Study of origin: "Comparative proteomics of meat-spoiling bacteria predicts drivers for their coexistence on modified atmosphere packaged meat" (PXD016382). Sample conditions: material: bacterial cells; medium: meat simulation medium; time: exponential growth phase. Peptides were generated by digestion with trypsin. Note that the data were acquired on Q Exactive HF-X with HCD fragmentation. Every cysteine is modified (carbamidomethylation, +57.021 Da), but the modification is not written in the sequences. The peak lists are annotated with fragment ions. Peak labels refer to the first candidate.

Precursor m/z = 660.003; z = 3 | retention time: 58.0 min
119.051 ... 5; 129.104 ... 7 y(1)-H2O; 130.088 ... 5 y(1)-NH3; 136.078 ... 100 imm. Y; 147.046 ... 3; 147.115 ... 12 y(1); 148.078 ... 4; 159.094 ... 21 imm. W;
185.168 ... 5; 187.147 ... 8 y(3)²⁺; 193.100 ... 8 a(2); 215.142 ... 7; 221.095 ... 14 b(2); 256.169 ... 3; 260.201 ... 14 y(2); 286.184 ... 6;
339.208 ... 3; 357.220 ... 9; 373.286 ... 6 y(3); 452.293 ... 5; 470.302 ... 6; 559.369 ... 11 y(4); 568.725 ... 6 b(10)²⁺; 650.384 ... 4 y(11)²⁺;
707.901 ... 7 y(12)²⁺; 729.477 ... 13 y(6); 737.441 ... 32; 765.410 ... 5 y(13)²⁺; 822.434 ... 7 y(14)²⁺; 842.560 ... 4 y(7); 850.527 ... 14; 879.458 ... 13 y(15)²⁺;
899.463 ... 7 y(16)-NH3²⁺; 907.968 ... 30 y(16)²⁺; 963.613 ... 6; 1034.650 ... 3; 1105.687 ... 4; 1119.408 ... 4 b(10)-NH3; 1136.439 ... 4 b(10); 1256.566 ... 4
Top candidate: YGNNDDRADDIAVWLLK - 0.99
Mods: none
Explained intensity: 72%
Bonds covered: 12 of 16
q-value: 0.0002